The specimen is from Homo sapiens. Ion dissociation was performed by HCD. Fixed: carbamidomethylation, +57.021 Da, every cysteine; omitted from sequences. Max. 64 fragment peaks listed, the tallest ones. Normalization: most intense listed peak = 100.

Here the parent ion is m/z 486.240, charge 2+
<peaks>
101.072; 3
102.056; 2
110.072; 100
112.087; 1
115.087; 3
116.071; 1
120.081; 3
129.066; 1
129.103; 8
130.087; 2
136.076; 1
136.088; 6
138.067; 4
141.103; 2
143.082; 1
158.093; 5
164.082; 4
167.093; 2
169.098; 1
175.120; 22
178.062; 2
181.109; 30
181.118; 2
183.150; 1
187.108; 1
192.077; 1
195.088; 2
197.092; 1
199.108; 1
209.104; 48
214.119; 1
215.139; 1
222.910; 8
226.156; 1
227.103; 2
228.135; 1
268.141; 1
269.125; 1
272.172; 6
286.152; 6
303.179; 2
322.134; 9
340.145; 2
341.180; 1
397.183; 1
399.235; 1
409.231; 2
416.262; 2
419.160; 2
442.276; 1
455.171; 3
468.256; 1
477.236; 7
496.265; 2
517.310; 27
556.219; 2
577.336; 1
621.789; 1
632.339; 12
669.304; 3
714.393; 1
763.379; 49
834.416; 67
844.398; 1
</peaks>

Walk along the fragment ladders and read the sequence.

Since the precursor at m/z 486.240 has charge 2+, its neutral mass is 970.465 Da.

In the y series, reading runs from the C-terminus and begins at water plus a proton (19.018):
y1 175.120: +156.102 = R
y2 303.179: +128.059 = Q
y3 416.262: +113.083 = L/I
y4 517.310: +101.048 = T
y5 632.339: +115.029 = D
y6 763.379: +131.040 = M
y7 834.416: +71.037 = A
Step from the final y ion to the whole peptide (MH+): 137.06 = H

b series, reading in from the N-terminus, initial value a proton (1.007):
b2 209.104: +208.097 = a gap that could be A + H
b3 340.145: +131.041 = M
b4 455.171: +115.026 = D
b5 556.219: +101.048 = T
b6 669.304: +113.085 = L/I
Difference between MH+ less water and the last b ion: 284.16 = a gap that could be Q + R

It matches HAMDTLQR, which is 970.465 Da by calculation. The steps do not tell L from I, so the letters chosen there are not shown by the ladders.

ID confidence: high, 99%
Explained peaks: 101.072 is Imm-Q, 110.072 is Imm-H, 112.087 is Imm-R-NH3, 158.093 is y1-NH3, 175.120 is y1, 181.109 is a2, 209.104 is b2, 215.139 is internal TL, 286.152 is y2-NH3, 303.179 is y2, 322.134 is b3-H2O, 340.145 is b3, 399.235 is y3-NH3, 416.262 is y3, 419.160 is internal AMDT, 455.171 is b4, 477.236 is parent-H2O++, 517.310 is y4, 556.219 is b5, 632.339 is y5, 669.304 is b6, 763.379 is y6, 834.416 is y7